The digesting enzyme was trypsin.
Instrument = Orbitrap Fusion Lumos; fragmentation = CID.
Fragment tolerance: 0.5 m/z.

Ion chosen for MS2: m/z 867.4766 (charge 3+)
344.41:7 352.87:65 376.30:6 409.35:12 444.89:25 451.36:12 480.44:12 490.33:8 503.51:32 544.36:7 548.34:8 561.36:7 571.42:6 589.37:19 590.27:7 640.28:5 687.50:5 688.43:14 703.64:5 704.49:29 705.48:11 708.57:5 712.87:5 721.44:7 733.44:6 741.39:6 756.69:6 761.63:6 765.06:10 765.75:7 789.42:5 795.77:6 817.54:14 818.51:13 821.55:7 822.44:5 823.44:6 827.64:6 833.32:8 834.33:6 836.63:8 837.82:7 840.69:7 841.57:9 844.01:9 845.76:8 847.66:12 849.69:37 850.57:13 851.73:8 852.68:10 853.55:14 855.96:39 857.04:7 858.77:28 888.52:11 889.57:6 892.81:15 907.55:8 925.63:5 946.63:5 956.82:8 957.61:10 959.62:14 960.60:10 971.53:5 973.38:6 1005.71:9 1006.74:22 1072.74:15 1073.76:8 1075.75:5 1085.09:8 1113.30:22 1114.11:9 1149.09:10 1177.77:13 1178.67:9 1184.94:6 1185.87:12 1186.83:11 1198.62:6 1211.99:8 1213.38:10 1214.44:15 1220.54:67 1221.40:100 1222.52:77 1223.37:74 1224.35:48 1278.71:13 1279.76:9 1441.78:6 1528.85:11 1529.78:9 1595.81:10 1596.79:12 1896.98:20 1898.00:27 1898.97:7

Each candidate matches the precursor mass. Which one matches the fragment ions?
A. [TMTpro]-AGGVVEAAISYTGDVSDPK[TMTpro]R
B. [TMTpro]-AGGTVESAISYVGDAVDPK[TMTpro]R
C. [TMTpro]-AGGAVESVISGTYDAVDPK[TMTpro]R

A
Matched b and y ions per candidate: 28 for A, 11 for B and 10 for C.

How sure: 99%
Marked peaks: [(704.49, "y3"), (352.87, "y3^2+"), (1005.71, "y6"), (503.51, "y6^2+"), (1177.77, "y8"), (1278.71, "y9"), (1441.78, "y10"), (721.44, "y10^2+"), (1528.85, "y11"), (765.06, "y11^2+"), (821.55, "y12^2+"), (892.81, "y14^2+"), (1006.74, "y16^2+"), (1113.30, "y19^2+"), (376.30, "b1"), (490.33, "b3"), (589.37, "b4"), (688.43, "b5"), (817.54, "b6"), (409.35, "b6^2+"), (888.52, "b7"), (959.62, "b8"), (480.44, "b8^2+"), (1072.74, "b9"), (1595.81, "b14"), (1896.98, "b17"), (687.50, "y3-NH3"), (1075.75, "y18-H2O^2+"), (444.89, "b7^2+ or y5-H2O^2+"), (590.27, "b4 iso1"), (705.48, "y3 iso1"), (960.60, "b8 iso1"), (1073.76, "b9 iso1"), (1178.67, "y8 iso1"), (1279.76, "y9 iso1"), (1529.78, "y11 iso1"), (1596.79, "b14 iso1"), (1898.00, "b17 iso1")]